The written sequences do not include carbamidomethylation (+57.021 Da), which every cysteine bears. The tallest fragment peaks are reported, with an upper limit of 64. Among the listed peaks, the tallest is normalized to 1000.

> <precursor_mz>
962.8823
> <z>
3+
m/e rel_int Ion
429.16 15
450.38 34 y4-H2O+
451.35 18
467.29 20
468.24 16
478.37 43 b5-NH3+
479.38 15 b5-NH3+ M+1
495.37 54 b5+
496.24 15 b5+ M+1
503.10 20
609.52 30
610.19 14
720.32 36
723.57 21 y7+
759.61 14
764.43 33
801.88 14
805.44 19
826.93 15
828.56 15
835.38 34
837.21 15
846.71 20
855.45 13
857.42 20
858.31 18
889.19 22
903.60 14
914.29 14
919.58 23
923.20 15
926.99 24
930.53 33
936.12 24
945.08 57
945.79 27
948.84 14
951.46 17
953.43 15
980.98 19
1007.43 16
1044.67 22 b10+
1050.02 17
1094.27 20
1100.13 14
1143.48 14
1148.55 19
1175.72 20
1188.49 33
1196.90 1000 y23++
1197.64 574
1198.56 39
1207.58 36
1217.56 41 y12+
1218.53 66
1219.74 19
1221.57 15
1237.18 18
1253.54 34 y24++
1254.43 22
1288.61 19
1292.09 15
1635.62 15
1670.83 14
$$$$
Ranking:
1) GPNLLPPEILKPDITAPGLNILAAYTGK - 90%
PTMs: none
Monoisotopic mass: 2885.6266 Da
Cleavages seen: 5 of 27
Source protein: Subtilisin-like protease SBT1.7 (KP509_16G007400, A0A8T2SYH5)
Residues: 506-533
Taxon: Ceratopteris richardii
Measured neutral mass: 2885.625 Da
Order not shown by the fragments: G1-L4, P6-L10, K11-A16, P17-I21, L22-K28

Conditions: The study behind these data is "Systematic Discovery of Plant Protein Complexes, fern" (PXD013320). This one is from Ceratopteris richardii. Proteolysis: trypsin. Measured on Orbitrap Fusion. Low-resolution MS/MS; allow 0.5 m/z on fragment masses.